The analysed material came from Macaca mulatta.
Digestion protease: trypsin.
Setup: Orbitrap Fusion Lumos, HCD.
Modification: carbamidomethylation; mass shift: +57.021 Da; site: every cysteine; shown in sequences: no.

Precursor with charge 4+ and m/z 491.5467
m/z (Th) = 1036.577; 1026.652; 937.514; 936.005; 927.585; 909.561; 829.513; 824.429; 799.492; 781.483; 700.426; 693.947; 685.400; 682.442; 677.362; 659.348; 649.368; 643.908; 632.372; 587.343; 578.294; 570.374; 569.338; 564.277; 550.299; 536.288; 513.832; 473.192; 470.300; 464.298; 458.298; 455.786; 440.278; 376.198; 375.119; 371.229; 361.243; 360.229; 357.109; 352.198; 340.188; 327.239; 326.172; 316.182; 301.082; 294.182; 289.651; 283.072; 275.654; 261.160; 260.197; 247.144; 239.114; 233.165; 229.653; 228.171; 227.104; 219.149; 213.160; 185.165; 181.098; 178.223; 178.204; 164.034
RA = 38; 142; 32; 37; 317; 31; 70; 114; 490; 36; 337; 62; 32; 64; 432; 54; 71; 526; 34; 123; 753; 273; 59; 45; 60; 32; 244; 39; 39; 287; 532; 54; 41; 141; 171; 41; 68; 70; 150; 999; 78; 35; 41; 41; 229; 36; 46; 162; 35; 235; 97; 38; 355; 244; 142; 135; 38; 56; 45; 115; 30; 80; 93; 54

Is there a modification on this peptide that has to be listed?
No modifications to list.

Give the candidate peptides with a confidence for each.
  THLPEVFLVKVLEPTLK [near certain]

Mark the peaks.
  260.197 y2
  361.243 y3
  458.298 y4
  229.653 y4++
  587.343 y5
  700.426 y6
  799.492 y7
  927.585 y8
  464.298 y8++
  1026.652 y9
  513.832 y9++
  570.374 y10++
  643.908 y11++
  239.114 b2
  352.198 b3
  578.294 b5
  289.651 b5++
  677.362 b6
  824.429 b7
  937.514 b8
  1036.577 b9
  632.372 b11++
  781.483 y7-H2O
  455.786 y8-NH3++
  659.348 b6-H2O
  550.299 a5
  649.368 a6
  185.165 internal-LV-CO
  213.160 internal-LV
  219.149 internal-VF-CO
  227.104 internal-PE
  228.171 internal-VK
  233.165 internal-FL-CO
  247.144 internal-VF
  261.160 internal-FL
  326.172 internal-PEV
  327.239 internal-VKV
  340.188 internal-LPE
  360.229 internal-VFL
  470.300 internal-KVLE

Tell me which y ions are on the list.
y2, y3, y4, y5, y6, y7, y8, y9, y10 and y11.

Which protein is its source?
Vitamin D-binding protein (GC, F6WR51), residues 370 to 386.

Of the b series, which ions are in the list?
b2, b3, b5, b6, b7, b8, b9 and b11.